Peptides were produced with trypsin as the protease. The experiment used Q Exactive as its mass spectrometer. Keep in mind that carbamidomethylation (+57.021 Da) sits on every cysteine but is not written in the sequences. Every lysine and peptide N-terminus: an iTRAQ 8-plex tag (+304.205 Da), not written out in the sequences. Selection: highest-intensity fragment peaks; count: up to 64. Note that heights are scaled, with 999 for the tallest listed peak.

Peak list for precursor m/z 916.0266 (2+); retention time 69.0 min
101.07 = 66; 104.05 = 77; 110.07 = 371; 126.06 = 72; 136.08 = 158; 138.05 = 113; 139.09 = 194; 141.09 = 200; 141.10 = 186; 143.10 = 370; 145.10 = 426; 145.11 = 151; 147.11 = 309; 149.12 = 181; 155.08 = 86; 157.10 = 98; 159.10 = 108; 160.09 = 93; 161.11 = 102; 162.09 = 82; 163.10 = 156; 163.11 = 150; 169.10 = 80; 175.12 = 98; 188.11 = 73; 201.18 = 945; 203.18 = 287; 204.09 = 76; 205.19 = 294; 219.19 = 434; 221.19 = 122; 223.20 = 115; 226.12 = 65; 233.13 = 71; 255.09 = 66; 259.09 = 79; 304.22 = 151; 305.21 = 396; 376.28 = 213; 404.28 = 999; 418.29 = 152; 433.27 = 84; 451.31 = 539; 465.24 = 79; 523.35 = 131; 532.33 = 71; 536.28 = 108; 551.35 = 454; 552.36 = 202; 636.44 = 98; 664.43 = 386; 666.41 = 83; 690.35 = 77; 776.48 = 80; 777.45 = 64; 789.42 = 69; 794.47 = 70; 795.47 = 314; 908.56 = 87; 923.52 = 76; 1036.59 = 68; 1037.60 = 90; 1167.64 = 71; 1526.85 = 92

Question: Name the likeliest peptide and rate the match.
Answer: VFLMIEQNTK 99%

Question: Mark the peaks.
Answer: b1 at 404.28, y1 at 451.31, b2 at 551.35, b3 at 664.43, b4 at 795.47, a1 at 376.28, y2 at 552.36, a2 at 523.35, a3 at 636.44, b6 at 1037.60, b5 at 908.56, y3 at 666.41, imm(M) at 104.05, y5 at 923.52, y7 at 1167.64, y4 at 794.47, y6 at 1036.59, imm(Q) at 101.07, y4-NH3 at 777.45

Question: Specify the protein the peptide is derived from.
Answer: Alpha-1-antitrypsin (SERPINA1, P01009), residues 395 to 404.